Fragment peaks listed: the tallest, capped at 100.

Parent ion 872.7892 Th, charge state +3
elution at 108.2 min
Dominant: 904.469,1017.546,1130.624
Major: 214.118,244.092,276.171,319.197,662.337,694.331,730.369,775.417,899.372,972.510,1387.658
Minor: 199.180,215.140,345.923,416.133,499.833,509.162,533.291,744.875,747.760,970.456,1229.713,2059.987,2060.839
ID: VNFKPGETVGDQDVIIEIEDVATK
Certainty: probable, 90%
Mods: none; Monoisotopic mass: 2615.3330 Da; Error: +4.9 ppm; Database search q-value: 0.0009
Assignments:
m/z 904.469: y_8
m/z 1130.624: y_10
m/z 1017.546: y_9
m/z 694.331: b_13²⁺
m/z 662.337: y_6
m/z 276.171: int. FK
m/z 214.118: b_2
m/z 775.417: y_7
m/z 244.092: int. DQ
m/z 1387.658: b_13
m/z 319.197: y_3
m/z 972.510: b_9
m/z 533.291: y_5
m/z 1229.713: y_11

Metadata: The study's record names Ramazzottius varieornatus and Hypsibius exemplaris. Sample details: material: storage cells; treatment: starved 48 h. Protein cleavage by trypsin. Instrument: Orbitrap Exploris 480 (fragmentation by HCD).